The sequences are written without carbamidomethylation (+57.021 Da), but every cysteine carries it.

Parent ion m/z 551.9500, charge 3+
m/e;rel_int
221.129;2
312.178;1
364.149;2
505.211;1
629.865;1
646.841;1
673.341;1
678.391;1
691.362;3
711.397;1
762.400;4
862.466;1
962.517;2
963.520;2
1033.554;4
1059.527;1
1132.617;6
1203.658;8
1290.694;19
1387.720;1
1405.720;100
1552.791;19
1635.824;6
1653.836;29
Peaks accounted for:
ion	m/z
y2 +HR	312.178
y5 +LEH	691.362
y6 +A	762.400
y7 +K[Lactyl]	962.517
y8 +A	1033.554
y9 +V	1132.617
y10 +A	1203.658
y11 +S	1290.694
y12 +D	1405.720
y13 +F	1552.791
b3 +TFD	364.149
y12-H2O	1387.720
b10-NH3	1059.527
a2	221.129
precursor	1653.836
Possible peptides:
#1 TFDSAVAK[Lactyl]ALEHHR | 0.75

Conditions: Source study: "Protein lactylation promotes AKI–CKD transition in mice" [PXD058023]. Material from Mus musculus was analysed. Sample details: material: kidney. Enzyme: trypsin. Instrument used: timsTOF Pro. Charge deconvolution was applied to those fragments whose charge was readable.